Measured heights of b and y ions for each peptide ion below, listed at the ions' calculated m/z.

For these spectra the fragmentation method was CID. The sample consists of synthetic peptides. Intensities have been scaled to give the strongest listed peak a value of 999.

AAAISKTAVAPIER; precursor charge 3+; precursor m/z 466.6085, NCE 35
143.081 38 b2
175.119 16 y1
209.126 1 y3++
214.119 56 b3
257.653 380 y4++
271.668 7 b6++
293.171 198 y5++
304.162 26 y2
322.192 14 b7++
327.203 81 b4
342.706 41 y6++
357.711 28 b8++
378.224 14 y7++
407.245 127 b9++
414.235 34 b5
417.246 49 y3
428.748 79 y8++
442.764 484 b10++
491.290 16 b11++
492.795 52 y9++
514.298 718 y4
536.311 199 y10++
542.330 14 b6
585.336 166 y5
592.854 265 y11++
612.353 11 b13++
628.372 999 y12++
643.377 20 b7
663.891 37 y13++
684.404 46 y6
714.414 80 b8
755.441 6 y7
813.483 112 b9
856.489 3 y8
884.520 110 b10

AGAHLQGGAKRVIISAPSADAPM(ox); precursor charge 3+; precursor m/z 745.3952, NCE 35
263.106 159 y2
334.143 20 y3
337.162 2 b4
382.196 1 b9++
449.170 4 y4
450.246 7 b5
520.207 2 y5
524.294 2 b11++
573.828 4 b12++
578.305 6 b6
607.239 1 y6
630.370 19 b13++
635.326 6 b7
672.353 1 y13++
686.912 50 b14++
692.347 2 b8
704.292 25 y7
730.428 8 b15++
736.401 1 y14++
763.385 2 b9
765.947 105 b16++
771.919 1 y15++
775.329 4 y8
800.430 1 y16++
814.473 6 b17++
828.941 4 y17++
857.989 20 b18++
862.361 9 y9
891.480 1 b10
892.970 2 y18++
893.508 63 b19++
949.512 6 y19++
951.021 188 b20++
975.445 5 y10
986.540 999 b21++
1018.041 1 y20++
1035.066 3 b22++
1047.581 1 b11
1088.529 1 y11
1146.649 1 b12
1187.598 1 y12
1259.733 1 b13
1343.699 1 y13
1372.817 2 b14
1459.849 1 b15
1530.886 1 b16

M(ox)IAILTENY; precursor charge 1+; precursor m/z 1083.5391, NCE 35
332.164 282 b3
425.167 35 y3
445.248 576 b4
526.214 173 y4
558.332 806 b5
639.298 655 y5
659.380 469 b6
752.383 689 y6
788.422 999 b7
823.420 307 y7
902.465 885 b8
936.504 33 y8

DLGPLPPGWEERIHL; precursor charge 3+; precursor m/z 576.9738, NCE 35
229.118 72 b2
269.161 5 y2
286.140 27 b3
334.198 3 y5++
382.245 10 y3
383.193 5 b4
491.759 6 y7++
496.277 29 b5
520.270 42 y8++
538.346 43 y4
568.796 51 y9++
593.329 6 b6
617.322 281 y10++
667.389 7 y5
673.864 30 y11++
674.338 30 b12++
722.391 292 y12++
730.880 5 b13++
747.404 2 b8
750.902 999 y13++
799.410 67 b14++
807.444 4 y14++
933.483 2 b9
1039.532 3 y8
1136.585 1 y9
1233.637 1 y10

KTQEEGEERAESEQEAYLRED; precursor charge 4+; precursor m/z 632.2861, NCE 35
210.098 1 y3++
230.150 5 b2
244.129 13 b4++
263.087 37 y2
308.650 2 b5++
337.161 5 b6++
348.172 110 y5++
358.208 10 b3
363.172 13 b9+++
383.690 70 y6++
419.188 244 y3
448.211 22 y7++
466.204 25 b8++
487.251 7 b4
512.241 88 y8++
532.273 529 y4
532.581 529 y13+++
544.254 133 b9++
544.576 133 b14+++
575.596 113 y14+++
579.773 51 b10++
587.591 699 b15+++
611.270 999 b16+++
616.294 38 b5
620.278 49 y10++
637.617 4 y16+++
644.294 269 b11++
665.624 177 b17+++
673.315 7 b6
680.631 28 y17+++
684.799 15 y11++
687.810 44 b12++
695.336 789 y5
703.319 280 b18+++
720.318 6 y12++
752.332 414 b13++
755.352 645 b19+++
766.332 343 y19+++
766.373 343 y6
798.367 542 b20+++
798.368 542 y13++
800.014 47 y20+++
802.358 20 b7
816.361 406 b14++
862.890 16 y14++
880.882 656 b15++
895.416 113 y7
916.401 685 b16++
927.411 6 y15++
931.400 46 b8
955.922 1 y16++
997.932 161 b17++
1020.443 10 y17++
1023.474 1 y8
1054.474 2 b18++
1087.501 1 b9
1132.525 1 b19++
1158.539 1 b10

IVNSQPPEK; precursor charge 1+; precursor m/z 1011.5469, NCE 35
327.203 4 b3
373.208 60 y3
414.235 5 b4
470.261 999 y4
542.293 27 b5
598.320 27 y5
639.346 31 b6
685.352 48 y6
736.399 3 b7
799.394 89 y7
865.441 42 b8
898.463 25 y8

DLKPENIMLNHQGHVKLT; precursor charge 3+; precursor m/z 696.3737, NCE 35
227.637 5 b4++
229.118 5 b2
233.150 10 y2
292.158 2 b5++
299.190 2 y5++
349.179 2 b6++
357.213 12 b3
361.245 42 y3
391.730 12 y7++
405.721 24 b7++
454.266 13 b4
460.259 38 y8++
460.313 38 y4
471.242 5 b8++
517.281 22 y9++
527.784 7 b9++
573.823 7 y10++
583.309 16 b5
597.372 21 y5
639.343 32 y11++
653.335 46 b11++
654.393 49 y6
695.885 1 y12++
697.352 2 b6
717.364 44 b12++
745.875 12 b13++
752.906 23 y13++
782.452 31 y7
810.436 25 b7
814.404 63 b14++
817.428 28 y14++
865.954 999 y15++
919.511 39 y8
927.986 58 b16++
930.001 120 y16++
941.476 20 b8
984.528 9 b17++
986.543 2 y17++
1033.554 25 y9
1054.560 8 b9
1146.638 17 y10
1168.603 13 b10
1277.678 10 y11
1305.662 5 b11
1390.762 1 y12
1433.721 1 b12
1490.742 1 b13
1504.805 1 y13
1627.801 1 b14